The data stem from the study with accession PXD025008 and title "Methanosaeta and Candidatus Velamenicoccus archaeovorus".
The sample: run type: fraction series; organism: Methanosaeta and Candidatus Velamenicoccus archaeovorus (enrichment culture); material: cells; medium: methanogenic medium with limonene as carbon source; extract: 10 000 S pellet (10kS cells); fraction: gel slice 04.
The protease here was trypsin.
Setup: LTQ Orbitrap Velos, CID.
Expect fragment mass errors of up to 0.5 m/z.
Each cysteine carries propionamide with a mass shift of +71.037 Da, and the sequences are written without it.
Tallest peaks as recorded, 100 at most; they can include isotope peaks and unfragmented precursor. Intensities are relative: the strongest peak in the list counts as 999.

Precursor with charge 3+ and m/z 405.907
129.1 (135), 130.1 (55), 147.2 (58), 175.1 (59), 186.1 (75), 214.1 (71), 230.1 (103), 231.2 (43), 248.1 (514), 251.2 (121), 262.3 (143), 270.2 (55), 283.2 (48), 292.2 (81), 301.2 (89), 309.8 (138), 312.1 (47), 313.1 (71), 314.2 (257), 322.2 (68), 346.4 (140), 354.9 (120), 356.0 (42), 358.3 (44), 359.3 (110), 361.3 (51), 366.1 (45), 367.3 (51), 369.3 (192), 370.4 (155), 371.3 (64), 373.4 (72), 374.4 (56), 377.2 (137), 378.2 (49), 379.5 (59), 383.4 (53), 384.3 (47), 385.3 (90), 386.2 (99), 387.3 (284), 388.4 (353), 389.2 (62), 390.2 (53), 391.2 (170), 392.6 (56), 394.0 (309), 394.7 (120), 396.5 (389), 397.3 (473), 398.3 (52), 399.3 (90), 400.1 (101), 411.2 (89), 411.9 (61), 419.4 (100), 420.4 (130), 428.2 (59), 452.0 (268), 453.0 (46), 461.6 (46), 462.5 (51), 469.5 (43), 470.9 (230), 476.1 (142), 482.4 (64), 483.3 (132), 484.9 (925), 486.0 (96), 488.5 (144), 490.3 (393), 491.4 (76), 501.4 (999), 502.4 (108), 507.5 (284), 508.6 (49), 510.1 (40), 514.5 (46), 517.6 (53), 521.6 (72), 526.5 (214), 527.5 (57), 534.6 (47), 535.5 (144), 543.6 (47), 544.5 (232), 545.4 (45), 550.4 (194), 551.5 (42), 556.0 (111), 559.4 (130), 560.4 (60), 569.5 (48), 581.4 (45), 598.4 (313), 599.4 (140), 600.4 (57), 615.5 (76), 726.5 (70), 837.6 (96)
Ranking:
1. RLVNDKIETK (confidence 0.99)
Mods: none
Calculated mass: 1214.6983 Da
Bonds covered: 8 of 9
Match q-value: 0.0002
Measured neutral mass: 1214.699 Da
Annotation: a1 or y1-18 (129.1), y1 (147.2), y2-18 (230.1), y2 (248.1), b2 (270.2), y5^2+ (309.8), b6-18^2+ (354.9), y3-18 (359.3), y6^2+ (367.3), b3 (369.3), y3 (377.2), y3 isotope (378.2), parent-18^3+ (400.1), b7^2+ (420.4), b4 (483.3), b8^2+ (484.9), y4 (490.3), y4 isotope (491.4), b9-18^2+ (526.5), b9^2+ (535.5), b5 (598.4), b5 isotope (599.4), b6 (726.5)